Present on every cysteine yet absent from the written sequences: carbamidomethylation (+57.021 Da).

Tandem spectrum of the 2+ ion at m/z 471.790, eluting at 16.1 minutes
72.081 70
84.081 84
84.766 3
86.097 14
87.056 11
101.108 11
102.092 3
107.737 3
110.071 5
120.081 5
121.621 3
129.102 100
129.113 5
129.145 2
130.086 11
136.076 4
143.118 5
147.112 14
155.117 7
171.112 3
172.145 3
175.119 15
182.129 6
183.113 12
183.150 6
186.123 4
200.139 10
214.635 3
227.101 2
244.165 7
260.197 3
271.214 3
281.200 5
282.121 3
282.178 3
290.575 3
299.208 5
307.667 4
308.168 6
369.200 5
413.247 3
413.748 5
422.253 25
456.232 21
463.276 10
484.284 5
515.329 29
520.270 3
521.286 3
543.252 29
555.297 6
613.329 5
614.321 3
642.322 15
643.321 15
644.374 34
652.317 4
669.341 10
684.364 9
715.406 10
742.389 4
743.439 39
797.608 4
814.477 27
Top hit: KAVEGAIRV
Conf.: 99%
Alternative assignments: n/a
Modified residues: none; Monoisotopic mass: 941.5658 Da; Share of listed intensity explained: 47%; Bonds covered: 5 of 8; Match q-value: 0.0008; Species: Aspergillus brasiliensis; Residues the ladder does not order: G5-R8
Peak assignments: y5 (515.33); y6 (644.37); y7 (743.44); y8 (814.48); b2 (200.14); b3 (299.21); b8^2+ (413.25); b2-18 (182.13); b2-17 (183.11); b3-18 (281.20); b3-17 (282.18); a1 (101.11); a2 (172.15); a3 (271.21); precursor-17^2+ (463.28); Imm-V (72.08); Imm-K-17 (84.08); Imm-L/I (86.10); Imm-R (129.11)

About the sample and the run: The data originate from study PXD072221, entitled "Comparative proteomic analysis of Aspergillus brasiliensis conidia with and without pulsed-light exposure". organism=Aspergillus brasiliensis CBS 101740. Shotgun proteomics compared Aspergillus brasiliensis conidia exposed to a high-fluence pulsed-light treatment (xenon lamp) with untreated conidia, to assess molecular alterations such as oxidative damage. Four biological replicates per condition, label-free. The protease used was trypsin. Mass spectrometer used: Q Exactive HF.